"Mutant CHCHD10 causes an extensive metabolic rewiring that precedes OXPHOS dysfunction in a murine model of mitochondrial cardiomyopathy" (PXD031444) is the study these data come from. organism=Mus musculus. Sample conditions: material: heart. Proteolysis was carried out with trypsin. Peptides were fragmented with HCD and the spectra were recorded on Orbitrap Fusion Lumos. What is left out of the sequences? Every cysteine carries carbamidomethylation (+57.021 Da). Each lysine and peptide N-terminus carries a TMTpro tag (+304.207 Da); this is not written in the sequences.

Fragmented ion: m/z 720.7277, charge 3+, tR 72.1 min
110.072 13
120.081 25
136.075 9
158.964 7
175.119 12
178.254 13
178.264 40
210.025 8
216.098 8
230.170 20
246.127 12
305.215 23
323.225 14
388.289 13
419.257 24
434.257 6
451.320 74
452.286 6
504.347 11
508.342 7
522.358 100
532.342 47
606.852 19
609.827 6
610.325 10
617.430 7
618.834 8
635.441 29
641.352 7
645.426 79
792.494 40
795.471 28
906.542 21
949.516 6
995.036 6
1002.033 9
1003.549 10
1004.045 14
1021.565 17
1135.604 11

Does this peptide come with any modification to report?
None to report.

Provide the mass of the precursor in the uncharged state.
Applying (m/z − 1.00728) × 3 yields 2159.161 Da.

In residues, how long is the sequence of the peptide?
13 residues long.

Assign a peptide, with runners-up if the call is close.
NLLFNDNTECLAK, 99%

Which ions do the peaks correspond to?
{"120.081": "F immonium", "216.098": "int(NT)", "305.215": "whole tag", "419.257": "b1", "451.320": "y1", "504.347": "a2", "522.358": "y2", "532.342": "b2", "617.430": "a3", "635.441": "y3", "645.426": "b3", "792.494": "b4", "795.471": "y4", "906.542": "b5", "1003.549": "b6-H2O", "1021.565": "b6", "1135.604": "b7"}

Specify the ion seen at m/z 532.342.
The peak at m/z 532.342 belongs to b2, i.e. the first 2 residues (NL), charge 1+.

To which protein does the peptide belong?
Lactotransferrin (Ltf, P08071), residues 656 to 668.

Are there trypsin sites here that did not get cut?
None.